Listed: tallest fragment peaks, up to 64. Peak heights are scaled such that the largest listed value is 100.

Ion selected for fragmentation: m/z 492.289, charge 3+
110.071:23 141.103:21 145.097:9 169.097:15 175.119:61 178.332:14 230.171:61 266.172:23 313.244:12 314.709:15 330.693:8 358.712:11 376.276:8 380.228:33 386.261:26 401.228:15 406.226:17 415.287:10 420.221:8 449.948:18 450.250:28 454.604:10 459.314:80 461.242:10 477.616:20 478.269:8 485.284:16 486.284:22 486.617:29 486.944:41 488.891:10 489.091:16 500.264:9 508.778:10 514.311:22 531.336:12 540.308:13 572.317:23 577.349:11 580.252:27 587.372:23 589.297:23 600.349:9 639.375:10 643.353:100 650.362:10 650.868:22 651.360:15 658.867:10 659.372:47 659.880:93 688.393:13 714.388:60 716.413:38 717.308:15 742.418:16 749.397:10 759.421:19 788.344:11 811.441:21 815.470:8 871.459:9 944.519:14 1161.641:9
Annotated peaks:
175.119	y1 +R
531.336	y4 +ISR
266.172	y4++
330.693	y5++ +E
380.228	y6++ +V
508.778	y8++ +QE
459.314	b2 +TK(+229.16)
587.372	b3 +Q
716.413	b4 +E
358.712	b4++
944.519	b6 +VE
650.868	b9++ +ISR
401.228	y3-NH3
514.311	y4-NH3
643.353	y5-NH3
742.418	y6-NH3
871.459	y7-NH3
500.264	y8-NH3++
486.284	precursor-H2O+++
486.617	precursor-NH3+++
230.171	whole tag
Candidate peptides:
1) TK(+229.16)QEVEISRR, probability 99%
Monoisotopic mass: 1473.8466 Da
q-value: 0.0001
Protein: Ubiquitin carboxyl-terminal hydrolase 10 (USP10, Q14694)
Position in protein: 663-672
Order not fixed by the main ion series: T1-K2, I7-R9

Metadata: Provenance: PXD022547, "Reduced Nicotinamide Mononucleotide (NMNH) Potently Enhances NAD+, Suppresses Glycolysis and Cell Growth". Organism(s): Homo sapiens. Conditions of this sample: material: cultured cells. Proteolytic enzyme: trypsin. The mass spectrometer used was Orbitrap Fusion Lumos, with HCD as the fragmentation method.